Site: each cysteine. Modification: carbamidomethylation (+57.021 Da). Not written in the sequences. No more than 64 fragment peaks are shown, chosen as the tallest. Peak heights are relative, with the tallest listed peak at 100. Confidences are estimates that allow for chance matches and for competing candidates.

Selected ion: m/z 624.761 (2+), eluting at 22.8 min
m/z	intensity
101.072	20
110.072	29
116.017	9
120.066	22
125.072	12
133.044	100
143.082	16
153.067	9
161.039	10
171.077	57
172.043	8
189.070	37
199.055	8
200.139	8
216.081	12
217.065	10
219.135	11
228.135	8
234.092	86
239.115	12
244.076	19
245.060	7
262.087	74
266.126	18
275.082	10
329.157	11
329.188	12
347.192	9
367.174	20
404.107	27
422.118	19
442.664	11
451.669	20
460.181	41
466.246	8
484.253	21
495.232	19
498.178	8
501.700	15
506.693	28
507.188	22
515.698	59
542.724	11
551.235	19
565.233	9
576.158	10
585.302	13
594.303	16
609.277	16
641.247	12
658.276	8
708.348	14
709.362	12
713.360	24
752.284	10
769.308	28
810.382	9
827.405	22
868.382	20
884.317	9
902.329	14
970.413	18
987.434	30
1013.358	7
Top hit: CTCNGATHQVT (confidence 99%)
Chemical formula: C47H77N17O19S2; Matched intensity: 64%; Cleavages seen: 8 of 10; Organism: Homo sapiens; Precursor neutral mass: 1247.507 Da
Assigned peaks: 101.072 = Q immonium; 110.072 = H immonium; 120.066 = y1; 133.044 = a1; 200.139 = QV-CO internal; 219.135 = y2; 228.135 = QV internal; 234.092 = a2; 239.115 = TH internal; 244.076 = b2-H2O; 262.087 = b2; 266.126 = HQ internal; 275.082 = CN internal; 347.192 = y3; 367.174 = THQ internal; 404.107 = b3-H2O; 422.118 = b3; 442.664 = b8-H2O^2; 451.669 = b8^2; 466.246 = y4-H2O; 484.253 = y4; 506.693 = b9-H2O^2; 507.188 = b9-NH3^2; 515.698 = b9^2; 565.233 = b10^2; 576.158 = b5-NH3; 585.302 = y5; 713.360 = y7; 810.382 = y8-NH3; 827.405 = y8; 884.317 = b8-H2O; 902.329 = b8; 970.413 = y9-NH3; 987.434 = y9; 1013.358 = b9-NH3

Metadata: Sample organism: Homo sapiens. The sample: material: colorectal tissue, microdissected cells (FFPE); clinical group: adenoma. Fragmented using HCD.